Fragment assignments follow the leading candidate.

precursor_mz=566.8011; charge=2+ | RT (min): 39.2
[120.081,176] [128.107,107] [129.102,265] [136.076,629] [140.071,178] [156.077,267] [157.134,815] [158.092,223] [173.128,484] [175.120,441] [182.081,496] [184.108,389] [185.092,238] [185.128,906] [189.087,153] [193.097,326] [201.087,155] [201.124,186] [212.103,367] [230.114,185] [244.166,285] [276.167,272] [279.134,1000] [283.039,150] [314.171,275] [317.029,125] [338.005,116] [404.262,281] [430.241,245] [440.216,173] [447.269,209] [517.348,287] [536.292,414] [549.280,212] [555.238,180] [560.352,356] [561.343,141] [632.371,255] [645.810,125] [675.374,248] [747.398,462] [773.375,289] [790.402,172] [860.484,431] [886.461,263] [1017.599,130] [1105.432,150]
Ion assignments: 175.120 y1 | 212.103 b2-H2O | 560.352 y4 | 773.375 y6-NH3 | 276.167 y2 | 886.461 y7-NH3 | 675.374 y5 | 430.241 y3-NH3 | 158.092 y1-NH3 | 447.269 y3 | 230.114 b2 | 555.238 b5-H2O | 440.216 b4-H2O | 790.402 y6
Interpretation: QTLDDIK[Carbamyl]TR (prob. 0.90)
Chemical formula: C46H81N15O18
Theoretical neutral mass: 1131.5884 Da
Error: -0.7 ppm
Bonds covered: 7 of 8
Protein match: Uncharacterized protein (PTSG_07949, F2UGT0)
Measured neutral mass: 1131.588 Da
Order not fixed by the main ion series: Q1-T2

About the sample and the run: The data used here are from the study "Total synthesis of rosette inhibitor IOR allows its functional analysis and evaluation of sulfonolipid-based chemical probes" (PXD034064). Enzymatic digestion was performed using trypsin.